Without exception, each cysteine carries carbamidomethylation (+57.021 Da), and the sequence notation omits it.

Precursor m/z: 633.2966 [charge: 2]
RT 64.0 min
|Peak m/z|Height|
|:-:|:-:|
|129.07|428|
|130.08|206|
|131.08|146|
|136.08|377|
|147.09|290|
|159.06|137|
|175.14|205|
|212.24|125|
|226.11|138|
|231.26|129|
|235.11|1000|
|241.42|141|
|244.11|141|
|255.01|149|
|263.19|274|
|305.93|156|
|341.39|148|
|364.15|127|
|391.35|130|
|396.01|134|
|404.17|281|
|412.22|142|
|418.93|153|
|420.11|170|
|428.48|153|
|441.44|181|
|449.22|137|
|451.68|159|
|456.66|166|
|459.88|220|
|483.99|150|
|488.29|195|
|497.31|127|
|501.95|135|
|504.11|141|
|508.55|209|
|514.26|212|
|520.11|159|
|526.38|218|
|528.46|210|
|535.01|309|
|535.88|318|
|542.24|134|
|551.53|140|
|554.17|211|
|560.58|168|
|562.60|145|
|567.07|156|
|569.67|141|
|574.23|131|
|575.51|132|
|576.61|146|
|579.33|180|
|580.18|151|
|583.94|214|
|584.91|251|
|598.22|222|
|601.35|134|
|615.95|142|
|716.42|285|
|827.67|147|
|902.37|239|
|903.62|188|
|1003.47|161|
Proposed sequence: DFTGENNNNLK
Est. probability: 0.99
Precursor mass error: +8.1 ppm
Cleavages seen: 5 of 10
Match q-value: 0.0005
Organism: Saccharomyces cerevisiae
Neutral mass: 1264.579 Da
Assigned peaks:
mz,ion
129.07,y1-H2O
147.09,y1
235.11,a2
263.19,b2
364.15,b3
451.68,y8++
488.29,y4
716.42,y6
902.37,y8
1003.47,y9

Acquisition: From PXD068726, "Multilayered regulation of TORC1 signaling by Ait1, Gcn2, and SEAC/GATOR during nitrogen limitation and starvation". Origin (species): Saccharomyces cerevisiae. The peptides come from proteins digested with trypsin. Spectrometer: Orbitrap Fusion Lumos. Low-resolution MS/MS; allow 0.5 m/z on fragment masses.